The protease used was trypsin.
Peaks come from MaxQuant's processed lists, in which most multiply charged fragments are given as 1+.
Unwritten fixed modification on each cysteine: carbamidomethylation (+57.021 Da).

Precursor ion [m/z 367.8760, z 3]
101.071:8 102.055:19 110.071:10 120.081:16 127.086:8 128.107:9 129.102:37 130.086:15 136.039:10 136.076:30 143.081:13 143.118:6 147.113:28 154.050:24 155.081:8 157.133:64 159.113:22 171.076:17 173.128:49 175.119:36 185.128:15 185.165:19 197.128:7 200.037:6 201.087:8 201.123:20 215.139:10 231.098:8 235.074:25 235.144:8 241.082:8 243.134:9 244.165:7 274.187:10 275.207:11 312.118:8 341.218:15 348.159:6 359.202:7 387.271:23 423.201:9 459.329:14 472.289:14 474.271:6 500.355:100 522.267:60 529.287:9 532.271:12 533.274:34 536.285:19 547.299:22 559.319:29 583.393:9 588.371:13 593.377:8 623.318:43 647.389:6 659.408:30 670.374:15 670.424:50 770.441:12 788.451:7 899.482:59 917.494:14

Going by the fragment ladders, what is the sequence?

The uncharged mass of the precursor at m/z 367.8760 (3+) is 1100.606 Da.

Here is the y series, read from the C-terminus and starting from water plus a proton (19.018):
y1 147.113: +128.095 = K
y2 275.207: +128.094 = K
y4 459.329: +184.122 = a gap, perhaps A + L/I
y5 588.371: +129.042 = E
y6 659.408: +71.037 = A
y7 788.451: +129.043 = E
y8 917.494: +129.043 = E
MH+ minus the last y ion: 184.12 = a gap, perhaps A + L/I

Together the steps give (184.12 Da)EEAE(184.122 Da)KK, with each open stretch written as its mass.

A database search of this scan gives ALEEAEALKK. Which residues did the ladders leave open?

184.12 = AL (calculated 184.121)
184.122 = AL (calculated 184.121)
Whole peptide: calculated 1100.608 Da, measured 1100.606.

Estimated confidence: firm, 99%
Assigned peaks: 102.055: imm(E); 129.102: y1-H2O; 130.086: y1-NH3; 147.113: y1; 157.133: a2; 185.128: b2; 275.207: y2; 459.329: y4; 588.371: y5; 659.408: y6; 770.441: y7-H2O; 788.451: y7; 899.482: y8-H2O; 917.494: y8